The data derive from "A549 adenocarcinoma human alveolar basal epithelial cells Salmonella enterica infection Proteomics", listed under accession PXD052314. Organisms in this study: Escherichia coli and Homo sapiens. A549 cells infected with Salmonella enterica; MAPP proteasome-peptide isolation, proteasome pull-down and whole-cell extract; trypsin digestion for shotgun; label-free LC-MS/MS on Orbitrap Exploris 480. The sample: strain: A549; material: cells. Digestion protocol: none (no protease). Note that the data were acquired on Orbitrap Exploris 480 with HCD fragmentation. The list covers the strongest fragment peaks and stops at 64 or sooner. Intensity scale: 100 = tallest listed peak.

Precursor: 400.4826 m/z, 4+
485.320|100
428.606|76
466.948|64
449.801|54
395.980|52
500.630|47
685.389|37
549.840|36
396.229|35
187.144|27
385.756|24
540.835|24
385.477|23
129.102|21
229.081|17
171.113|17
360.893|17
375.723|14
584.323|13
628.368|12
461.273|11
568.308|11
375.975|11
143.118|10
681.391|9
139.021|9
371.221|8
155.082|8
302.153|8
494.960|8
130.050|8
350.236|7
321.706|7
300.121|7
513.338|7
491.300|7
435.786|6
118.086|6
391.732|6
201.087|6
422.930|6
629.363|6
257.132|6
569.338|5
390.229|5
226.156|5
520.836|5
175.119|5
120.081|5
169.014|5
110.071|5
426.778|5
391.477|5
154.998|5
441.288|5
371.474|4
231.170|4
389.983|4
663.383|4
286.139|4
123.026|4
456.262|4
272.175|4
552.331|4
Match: [Acetyl]-GTDSRAAKALLARAR
Assignment confidence: firm, 99%
Calculated mass: 1597.9012 Da
Share of listed intensity explained: 52%
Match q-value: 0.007
Protein match: Glutamate--cysteine ligase regulatory subunit (GCLM, P48507)
Protein positions: 2-16
Precursor neutral mass: 1597.901 Da
Order not fixed by the main ion series: S4-R5, L10-A14
Marked peaks:
485.320|100 <y9^2+>
428.606|76 <y12^3+>
466.948|64 <y13^3+>
449.801|54 <y8^2+>
395.980|52 <p-H2O^4+>
500.630|47 <y14^3+>
685.389|37 <?>
549.840|36 <?>
396.229|35 <p-NH3^4+>
187.144|27 <?>
385.756|24 <y7^2+>
540.835|24 <?>
385.477|23 <?>
129.102|21 <?>
229.081|17 <?>
171.113|17 <?>
360.893|17 <?>
375.723|14 <y14^4+>
584.323|13 <?>
628.368|12 <?>
461.273|11 <?>
568.308|11 <?>
375.975|11 <y14^4+ 13C>
143.118|10 <?>
681.391|9 <?>
139.021|9 <?>
371.221|8 <?>
155.082|8 <?>
302.153|8 <?>
494.960|8 <?>
130.050|8 <?>
350.236|7 <y6^2+>
321.706|7 <y12^4+>
300.121|7 <?>
513.338|7 <?>
491.300|7 <?>
435.786|6 <?>
118.086|6 <?>
391.732|6 <?>
201.087|6 <b2>
422.930|6 <?>
629.363|6 <?>
257.132|6 <?>
569.338|5 <?>
390.229|5 <?>
226.156|5 <?>
520.836|5 <y10^2+>
175.119|5 <y1>
120.081|5 <?>
169.014|5 <?>
110.071|5 <?>
426.778|5 <?>
391.477|5 <?>
154.998|5 <?>
441.288|5 <y8-NH3^2+>
371.474|4 <?>
231.170|4 <?>
389.983|4 <?>
663.383|4 <?>
286.139|4 <?>
123.026|4 <?>
456.262|4 <y4-NH3>
272.175|4 <?>
552.331|4 <?>